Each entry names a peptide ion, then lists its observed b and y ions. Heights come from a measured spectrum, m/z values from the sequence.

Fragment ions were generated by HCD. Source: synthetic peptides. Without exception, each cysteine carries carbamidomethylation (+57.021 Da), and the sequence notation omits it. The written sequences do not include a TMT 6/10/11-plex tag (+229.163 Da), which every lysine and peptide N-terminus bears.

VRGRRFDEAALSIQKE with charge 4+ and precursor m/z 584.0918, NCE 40
148.060 / 11 (y1)
271.684 / 1 (b3^2)
285.526 / 2 (b5^3)
317.192 / 2 (y3^2)
329.239 / 2 (b1)
372.891 / 29 (b7^3)
415.905 / 13 (b8^3)
427.785 / 4 (b5^2)
439.584 / 17 (b9^3)
463.263 / 32 (b10^3)
485.340 / 4 (b2)
500.958 / 17 (b11^3)
505.318 / 100 (y2)
529.969 / 13 (b12^3)
558.833 / 30 (b7^2)
567.663 / 3 (b13^3)
610.350 / 3 (b14^3)
623.354 / 6 (b8^2)
633.377 / 84 (y3)
658.873 / 16 (b9^2)
694.391 / 35 (b10^2)
729.436 / 5 (b15^3)
746.461 / 16 (y4)
750.933 / 13 (b11^2)
794.449 / 11 (b12^2)
833.493 / 14 (y5)

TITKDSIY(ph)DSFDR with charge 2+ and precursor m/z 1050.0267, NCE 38
175.119 / 78 (y1)
290.146 / 8 (y2)
331.218 / 38 (b1)
437.214 / 4 (y3)
444.302 / 17 (b2)
524.246 / 100 (y4)
545.350 / 5 (b3)
552.837 / 7 (b6^2)
609.379 / 4 (b7^2)
639.273 / 7 (y5)
788.407 / 12 (b9^2)
882.303 / 7 (y6)
902.608 / 6 (b4)
962.971 / 12 (b12^2)
1017.634 / 52 (b5)
1082.419 / 42 (y8)
1104.667 / 7 (b6)
1197.446 / 10 (y9)
1575.807 / 10 (b9)
1924.935 / 8 (b12)

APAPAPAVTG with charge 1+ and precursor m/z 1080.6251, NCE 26
301.207 / 26 (b1)
398.260 / 4 (b2)
444.245 / 31 (y5)
469.297 / 66 (b3)
515.282 / 1 (y6)
566.350 / 4 (b4)
612.335 / 48 (y7)
637.387 / 100 (b5)
683.372 / 4 (y8)
734.440 / 2 (b6)
780.425 / 95 (y9)
805.477 / 24 (b7)
904.545 / 41 (b8)
1005.593 / 20 (b9)